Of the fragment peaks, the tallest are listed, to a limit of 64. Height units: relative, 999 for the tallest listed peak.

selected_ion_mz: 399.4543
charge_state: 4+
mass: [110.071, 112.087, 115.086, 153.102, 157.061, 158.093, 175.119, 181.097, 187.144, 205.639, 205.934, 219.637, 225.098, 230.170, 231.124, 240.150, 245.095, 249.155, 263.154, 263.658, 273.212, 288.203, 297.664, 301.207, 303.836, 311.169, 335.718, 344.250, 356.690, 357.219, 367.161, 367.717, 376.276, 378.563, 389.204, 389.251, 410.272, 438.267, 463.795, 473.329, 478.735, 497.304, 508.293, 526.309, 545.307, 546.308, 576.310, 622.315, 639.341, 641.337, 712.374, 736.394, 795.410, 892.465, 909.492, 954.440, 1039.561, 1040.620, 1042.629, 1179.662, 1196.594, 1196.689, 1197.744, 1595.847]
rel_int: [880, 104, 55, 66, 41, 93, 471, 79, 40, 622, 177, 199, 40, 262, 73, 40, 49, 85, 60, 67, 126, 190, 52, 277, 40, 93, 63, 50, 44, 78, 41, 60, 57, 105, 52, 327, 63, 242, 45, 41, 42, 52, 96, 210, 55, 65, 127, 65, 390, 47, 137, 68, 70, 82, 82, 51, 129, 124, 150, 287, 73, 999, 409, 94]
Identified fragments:
- y1, 175.119
- y2, 288.203
- y3, 389.251
- y4, 526.309
- y4^2, 263.658
- y5, 641.337
- y6, 712.374
- y6^2, 356.690
- y8^2, 478.735
- b1, 301.207
- b2, 438.267
- b2^2, 219.637
- b3^2, 263.154
- b4, 639.341
- b5, 736.394
- y1-NH3, 158.093
- y7-CH4SO, 795.410
- y8-CH4SO, 892.465
- b4-NH3, 622.315
- b4-H2O^2, 311.169
- a1, 273.212
- a2, 410.272
- a3, 497.304
- internal-HS, 225.098
- internal-PM[+15.9949], 245.095
- H immonium, 110.071
- R-NH3 immonium, 112.087
- intact tag, 230.170
ID: [+229.1629]-AHSNPM[+15.9949]ADHTLR, secure, 99%
Modifications: a TMT 6/10/11-plex tag on the N-terminus and oxidation on M6
Formula: C63[13C]4H108N21[15N]O21S
Calculated mass: 1593.7885 Da
Protein's organism: Homo sapiens
Residues the ladder does not order: none

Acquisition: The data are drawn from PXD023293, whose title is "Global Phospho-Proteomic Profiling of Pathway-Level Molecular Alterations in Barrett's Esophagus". The sample derives from Homo sapiens. Sample details: material: esophageal biopsy; multiplexed: Barrett's esophagus, paired adjacent normal and non-Barrett's control biopsies. Cleavage enzyme: trypsin. Tandem mass spectra were obtained on Q Exactive HF-X. The software merged each recognised isotope cluster into one peak at charge 1.